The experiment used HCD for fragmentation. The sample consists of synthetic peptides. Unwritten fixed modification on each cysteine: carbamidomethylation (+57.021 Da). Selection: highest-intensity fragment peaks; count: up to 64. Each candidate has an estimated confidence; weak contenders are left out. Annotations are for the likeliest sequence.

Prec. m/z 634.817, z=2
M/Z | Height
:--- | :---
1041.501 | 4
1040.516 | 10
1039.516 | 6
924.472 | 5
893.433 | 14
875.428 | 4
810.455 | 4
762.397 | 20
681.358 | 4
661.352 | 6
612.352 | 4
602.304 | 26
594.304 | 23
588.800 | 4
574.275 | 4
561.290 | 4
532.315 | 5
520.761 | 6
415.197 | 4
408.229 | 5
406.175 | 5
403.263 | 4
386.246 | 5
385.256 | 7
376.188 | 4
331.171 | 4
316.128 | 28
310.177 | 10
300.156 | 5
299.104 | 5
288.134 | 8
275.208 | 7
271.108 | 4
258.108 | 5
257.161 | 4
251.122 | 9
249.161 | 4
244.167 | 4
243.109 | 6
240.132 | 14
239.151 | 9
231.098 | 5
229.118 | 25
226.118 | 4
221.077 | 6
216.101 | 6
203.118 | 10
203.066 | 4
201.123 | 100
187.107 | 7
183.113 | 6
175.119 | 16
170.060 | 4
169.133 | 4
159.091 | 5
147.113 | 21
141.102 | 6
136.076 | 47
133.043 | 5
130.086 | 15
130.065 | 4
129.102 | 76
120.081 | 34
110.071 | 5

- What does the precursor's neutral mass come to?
  Taking the proton mass 1.00728 off the m/z and then multiplying by 2 gives 1267.619 Da.

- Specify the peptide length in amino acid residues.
  It has 10 residues.

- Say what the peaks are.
  y1 +K = 147.113 | y2 +K = 275.208 | y3 +Q = 403.263 | y4 +E = 532.315 | y5 +E = 661.352 | y6 +T = 762.397 | y7 +M = 893.433 | y8 +F = 1040.516 | y8++ = 520.761 | b2 +DI = 229.118 | b3 +F = 376.188 | y1-H2O = 129.102 | y1-NH3 = 130.086 | y3-H2O = 385.256 | y3-NH3 = 386.246 | y7-H2O = 875.428 | a2 = 201.123 | imm(F) = 120.081

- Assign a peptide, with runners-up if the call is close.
  * DIFMTEEQKK | 0.90